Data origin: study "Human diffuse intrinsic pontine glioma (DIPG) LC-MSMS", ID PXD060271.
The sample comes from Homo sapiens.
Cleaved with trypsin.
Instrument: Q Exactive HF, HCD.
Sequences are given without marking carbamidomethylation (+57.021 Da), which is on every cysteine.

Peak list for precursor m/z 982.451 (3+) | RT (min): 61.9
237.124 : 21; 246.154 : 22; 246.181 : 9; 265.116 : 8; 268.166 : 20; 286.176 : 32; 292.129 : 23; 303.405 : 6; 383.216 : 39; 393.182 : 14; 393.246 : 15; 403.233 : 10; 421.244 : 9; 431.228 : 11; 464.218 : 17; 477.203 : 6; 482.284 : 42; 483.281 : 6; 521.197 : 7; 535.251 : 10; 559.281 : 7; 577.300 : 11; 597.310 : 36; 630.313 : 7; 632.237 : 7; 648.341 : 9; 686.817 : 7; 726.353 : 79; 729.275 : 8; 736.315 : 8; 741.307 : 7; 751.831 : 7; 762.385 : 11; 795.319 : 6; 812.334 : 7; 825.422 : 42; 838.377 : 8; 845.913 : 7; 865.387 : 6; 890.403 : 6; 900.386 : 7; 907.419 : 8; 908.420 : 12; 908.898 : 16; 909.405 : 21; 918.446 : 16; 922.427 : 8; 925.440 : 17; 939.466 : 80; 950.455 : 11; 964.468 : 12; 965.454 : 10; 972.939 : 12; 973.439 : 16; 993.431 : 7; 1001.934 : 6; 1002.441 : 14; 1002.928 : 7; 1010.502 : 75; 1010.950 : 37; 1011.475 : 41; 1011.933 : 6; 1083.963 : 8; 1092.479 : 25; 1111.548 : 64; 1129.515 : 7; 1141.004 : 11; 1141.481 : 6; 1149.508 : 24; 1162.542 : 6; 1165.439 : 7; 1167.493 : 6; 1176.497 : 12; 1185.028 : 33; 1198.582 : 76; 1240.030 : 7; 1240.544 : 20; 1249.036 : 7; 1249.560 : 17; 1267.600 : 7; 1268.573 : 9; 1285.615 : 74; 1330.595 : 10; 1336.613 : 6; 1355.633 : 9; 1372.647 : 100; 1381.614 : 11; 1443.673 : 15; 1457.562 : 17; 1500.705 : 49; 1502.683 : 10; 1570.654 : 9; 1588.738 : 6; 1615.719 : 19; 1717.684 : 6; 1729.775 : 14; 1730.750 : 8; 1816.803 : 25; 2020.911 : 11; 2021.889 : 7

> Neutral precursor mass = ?
Taking the proton mass 1.00728 off the m/z and then multiplying by 3 gives 2944.331 Da.

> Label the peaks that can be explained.
246.154 is y2 +AR, 383.216 is y3 +H, 482.284 is y4 +V, 597.310 is y5 +D, 726.353 is y6 +E, 825.422 is y7 +V, 939.466 is y8 +N, 1010.502 is y9 +A, 1111.548 is y10 +T, 1198.582 is y11 +S, 1285.615 is y12 +S, 1372.647 is y13 +S, 686.817 is y13²⁺, 1443.673 is y14 +A, 1500.705 is y15 +G, 1615.719 is y16 +D, 1729.775 is y17 +N, 865.387 is y17²⁺, 1816.803 is y18 +S, 908.898 is y18²⁺, 2020.911 is y20 +GF, 1010.950 is y20²⁺, 1092.479 is y21²⁺ +Y, 1149.508 is y22²⁺ +N, 1185.028 is y23²⁺ +A, 1249.036 is y24²⁺ +Q, 286.176 is b3 +IAT, 577.300 is b5 +YQ, 648.341 is b6 +A, 762.385 is b7 +N, 925.440 is b8 +Y, 1129.515 is b10 +GF, 1330.595 is b12 +SN, 922.427 is y8-NH3, 1267.600 is y12-H2O, 1268.573 is y12-NH3, 1355.633 is y13-NH3, 900.386 is y18-NH3²⁺, 973.439 is y19-H2O²⁺, 1001.934 is y20-H2O²⁺, 1002.441 is y20-NH3²⁺, 1083.963 is y21-NH3²⁺, 1141.004 is y22-NH3²⁺, 1176.497 is y23-NH3²⁺, 1240.030 is y24-H2O²⁺, 1240.544 is y24-NH3²⁺, 268.166 is b3-H2O, 431.228 is b4-H2O, 559.281 is b5-H2O, 907.419 is b8-H2O, 908.420 is b8-NH3, 964.468 is b9-H2O, 1730.750 is b17-NH3, 237.124 is int(TY-CO), 265.116 is int(TY), 292.129 is int(YQ), 464.218 is int(ATYQ), 909.405 is y18²⁺ M+1

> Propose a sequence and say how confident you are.
1) IATYQANYGFSNDGASSSTANVEDVHAR - confident

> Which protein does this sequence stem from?
17S U2 SnRNP complex component HTATSF1 (HTATSF1, O43719), residues 68 to 95.